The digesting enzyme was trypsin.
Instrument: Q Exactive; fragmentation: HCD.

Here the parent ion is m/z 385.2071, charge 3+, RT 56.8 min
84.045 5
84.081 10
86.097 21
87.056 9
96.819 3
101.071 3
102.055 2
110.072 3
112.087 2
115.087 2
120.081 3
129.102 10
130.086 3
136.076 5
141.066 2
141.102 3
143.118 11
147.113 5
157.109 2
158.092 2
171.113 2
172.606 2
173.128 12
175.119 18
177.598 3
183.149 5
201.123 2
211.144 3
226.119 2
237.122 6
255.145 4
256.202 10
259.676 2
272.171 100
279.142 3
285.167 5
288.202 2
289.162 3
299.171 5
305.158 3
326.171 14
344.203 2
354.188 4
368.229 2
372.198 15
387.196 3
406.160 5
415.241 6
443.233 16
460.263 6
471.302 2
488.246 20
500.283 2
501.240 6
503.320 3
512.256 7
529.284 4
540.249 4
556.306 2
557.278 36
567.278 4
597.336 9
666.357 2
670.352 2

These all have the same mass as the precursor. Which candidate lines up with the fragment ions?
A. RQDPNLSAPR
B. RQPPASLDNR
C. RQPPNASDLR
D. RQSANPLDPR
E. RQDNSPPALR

D
The matched b and y ions number 3 for A, 3 for B, 3 for C, 11 for D and 3 for E.

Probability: 99%
Matched peaks: y(2) at 272.171; b(5) at 557.278; imm(L/I) at 86.097; y(1) at 175.119; b(4) at 443.233; b(3) at 372.198; internal-PLD at 326.171; imm(N) at 87.056; y(5) at 597.336; a(4) at 415.241; internal-PL-CO at 183.149; imm(Q-NH3) at 84.045; y(5) 2+ at 299.171; b(2) at 285.167; b(5)-NH3 at 540.249; b(3)-H2O at 354.188; a(5) at 529.284; y(2)-NH3 at 255.145; imm(Q) at 101.071; y(3) at 387.196; b(3)-H2O 2+ at 177.598; internal-PL at 211.144; b(5) 2+ at 279.142; imm(R-NH3) at 112.087; y(1)-H2O at 157.109; y(1)-NH3 at 158.092; y(4) at 500.283; a(3) at 344.203